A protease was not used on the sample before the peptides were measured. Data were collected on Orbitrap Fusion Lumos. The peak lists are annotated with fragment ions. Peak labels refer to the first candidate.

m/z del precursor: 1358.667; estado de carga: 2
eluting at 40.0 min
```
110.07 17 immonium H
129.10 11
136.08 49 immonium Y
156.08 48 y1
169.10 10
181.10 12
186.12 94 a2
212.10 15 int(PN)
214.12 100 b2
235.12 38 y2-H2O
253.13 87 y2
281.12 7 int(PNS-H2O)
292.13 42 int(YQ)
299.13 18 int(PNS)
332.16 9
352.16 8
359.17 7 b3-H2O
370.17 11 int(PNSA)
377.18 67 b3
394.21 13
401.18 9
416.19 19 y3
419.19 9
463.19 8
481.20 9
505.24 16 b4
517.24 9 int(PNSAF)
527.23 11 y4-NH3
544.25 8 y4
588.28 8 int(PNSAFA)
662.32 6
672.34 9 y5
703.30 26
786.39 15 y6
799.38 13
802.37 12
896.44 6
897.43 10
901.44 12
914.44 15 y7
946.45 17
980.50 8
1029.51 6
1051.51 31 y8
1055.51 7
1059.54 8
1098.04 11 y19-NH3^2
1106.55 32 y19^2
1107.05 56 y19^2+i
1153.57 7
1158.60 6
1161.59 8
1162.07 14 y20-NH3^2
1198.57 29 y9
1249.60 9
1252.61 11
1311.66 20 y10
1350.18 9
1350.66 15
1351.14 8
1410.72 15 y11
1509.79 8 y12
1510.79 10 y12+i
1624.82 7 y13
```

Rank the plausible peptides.
NVYQPNSAFADVVIFHQNKQYPH [0.99]

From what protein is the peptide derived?
LOW QUALITY PROTEIN: homeobox protein 2-like (LOC108253070, A0A3Q0J9Q9), residues 136 to 158 (shared; other genes: 1).